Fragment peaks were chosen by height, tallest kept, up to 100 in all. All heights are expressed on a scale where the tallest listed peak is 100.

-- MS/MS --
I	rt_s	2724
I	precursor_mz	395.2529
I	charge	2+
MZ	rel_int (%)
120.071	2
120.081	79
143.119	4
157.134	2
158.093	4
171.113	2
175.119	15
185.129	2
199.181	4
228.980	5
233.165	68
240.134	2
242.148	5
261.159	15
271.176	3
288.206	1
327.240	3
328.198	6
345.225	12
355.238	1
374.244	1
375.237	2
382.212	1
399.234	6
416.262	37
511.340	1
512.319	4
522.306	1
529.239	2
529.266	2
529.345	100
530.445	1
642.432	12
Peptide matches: {"FIIAGIR": "very strong"}
Modified residues: none
Molecular formula: C38H64N10O8
Calculated mass: 788.4909 Da
Explained intensity: 93%
Bonds covered: 6 of 6
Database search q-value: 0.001
Observed mass: 788.491 Da
Identified fragments: 175.119 = y1; 288.206 = y2; 345.225 = y3; 416.262 = y4; 529.345 = y5; 642.432 = y6; 261.159 = b2; 374.244 = b3; 158.093 = y1-NH3; 271.176 = y2-NH3; 328.198 = y3-NH3; 399.234 = y4-NH3; 512.319 = y5-NH3; 233.165 = a2; 143.119 = GI-CO internal; 157.134 = IA-CO internal; 171.113 = GI internal; 185.129 = IA internal; 242.148 = IAG internal; 120.081 = immonium F

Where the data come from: The sample: organism: Metallosphaera javensis; material: whole cells; treatment: none (host monoculture). enzyme=trypsin. Instrument = Orbitrap Exploris 480; fragmentation = HCD.